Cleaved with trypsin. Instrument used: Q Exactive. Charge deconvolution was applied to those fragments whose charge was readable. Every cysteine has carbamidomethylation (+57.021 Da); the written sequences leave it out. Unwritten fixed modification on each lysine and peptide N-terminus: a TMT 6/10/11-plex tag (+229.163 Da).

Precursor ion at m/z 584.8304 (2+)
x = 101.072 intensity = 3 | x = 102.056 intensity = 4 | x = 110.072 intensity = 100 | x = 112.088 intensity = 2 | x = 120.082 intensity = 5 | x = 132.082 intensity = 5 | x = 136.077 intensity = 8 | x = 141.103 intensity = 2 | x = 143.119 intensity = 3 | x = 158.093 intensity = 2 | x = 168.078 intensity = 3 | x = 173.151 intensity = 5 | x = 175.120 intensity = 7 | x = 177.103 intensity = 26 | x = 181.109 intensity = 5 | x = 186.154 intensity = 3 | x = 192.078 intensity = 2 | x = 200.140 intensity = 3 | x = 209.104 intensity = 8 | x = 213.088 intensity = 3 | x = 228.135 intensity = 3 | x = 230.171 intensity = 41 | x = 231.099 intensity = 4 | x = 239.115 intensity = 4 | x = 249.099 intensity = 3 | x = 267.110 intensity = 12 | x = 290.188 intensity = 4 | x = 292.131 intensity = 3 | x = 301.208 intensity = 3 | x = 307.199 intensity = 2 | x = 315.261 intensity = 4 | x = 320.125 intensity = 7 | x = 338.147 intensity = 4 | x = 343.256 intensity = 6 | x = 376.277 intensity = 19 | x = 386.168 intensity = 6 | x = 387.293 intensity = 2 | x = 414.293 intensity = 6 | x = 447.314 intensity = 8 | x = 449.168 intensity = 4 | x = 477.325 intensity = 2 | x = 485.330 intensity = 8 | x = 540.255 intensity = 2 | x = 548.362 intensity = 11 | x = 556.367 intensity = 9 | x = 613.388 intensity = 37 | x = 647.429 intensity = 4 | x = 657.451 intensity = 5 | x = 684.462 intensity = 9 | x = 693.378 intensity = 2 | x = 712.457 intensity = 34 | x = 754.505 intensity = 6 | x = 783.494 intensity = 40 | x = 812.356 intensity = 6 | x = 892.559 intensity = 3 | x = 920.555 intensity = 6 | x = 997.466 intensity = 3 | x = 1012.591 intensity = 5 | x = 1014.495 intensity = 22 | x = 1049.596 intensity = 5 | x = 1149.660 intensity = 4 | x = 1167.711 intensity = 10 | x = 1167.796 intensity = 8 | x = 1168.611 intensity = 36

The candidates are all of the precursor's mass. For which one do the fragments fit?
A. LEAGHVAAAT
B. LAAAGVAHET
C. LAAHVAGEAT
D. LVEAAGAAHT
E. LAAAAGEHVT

(B)
The b and y ions that match come to 2 for A, 10 for B, 4 for C, 2 for D and 5 for E.

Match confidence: almost certain
Labelled peaks: 102.06 is y1-H2O; 110.07 is imm H; 181.11 is int. AH-CO; 209.10 is int. AH; 228.14 is int. AGV; 230.17 is cleaved tag; 231.10 is y2-H2O; 239.12 is int. HE-CO; 249.10 is int. HE-H2O; 267.11 is int. HE; 315.26 is a1; 338.15 is int. AHE; 343.26 is b1; 386.17 is y3; 414.29 is b2; 485.33 is b3; 556.37 is b4; 613.39 is b5; 684.46 is a6; 712.46 is b6; 783.49 is b7; 892.56 is a8; 920.56 is b8; 1049.60 is b9